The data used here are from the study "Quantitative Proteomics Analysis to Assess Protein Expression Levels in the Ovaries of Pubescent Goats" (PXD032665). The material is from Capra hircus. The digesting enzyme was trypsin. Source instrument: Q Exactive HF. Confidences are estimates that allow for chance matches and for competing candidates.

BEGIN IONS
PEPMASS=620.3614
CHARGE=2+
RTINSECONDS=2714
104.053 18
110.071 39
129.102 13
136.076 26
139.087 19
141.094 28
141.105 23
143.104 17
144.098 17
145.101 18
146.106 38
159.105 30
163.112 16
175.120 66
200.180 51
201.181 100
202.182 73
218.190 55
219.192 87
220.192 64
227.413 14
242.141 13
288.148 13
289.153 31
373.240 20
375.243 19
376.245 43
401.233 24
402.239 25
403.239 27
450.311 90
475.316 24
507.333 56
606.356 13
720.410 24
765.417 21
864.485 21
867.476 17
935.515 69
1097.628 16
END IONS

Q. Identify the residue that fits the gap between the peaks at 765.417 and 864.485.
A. Gap: 99.068 | Match: valine (V) | Residue mass: 99.068

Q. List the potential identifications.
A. [iTRAQ8plex]-AVMNFVVR
Match probability: 98%

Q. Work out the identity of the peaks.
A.
175.12 y1
765.42 y6
864.49 y7
376.25 b1
475.32 b2
606.36 b3
720.41 b4
867.48 b5
104.05 imm(M)

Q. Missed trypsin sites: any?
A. It has none.

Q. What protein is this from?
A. Procollagen-lysine,2-oxoglutarate 5-dioxygenase 3 (PLOD3, A0A8C2RKA0), residues 661 to 668; the same sequence is also encoded elsewhere (other genes: 1).

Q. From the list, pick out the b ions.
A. b1, b2, b3, b4 and b5.

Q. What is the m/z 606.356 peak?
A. It is b3 at m/z 606.356: the first 3 residues (AVM), charge 1+.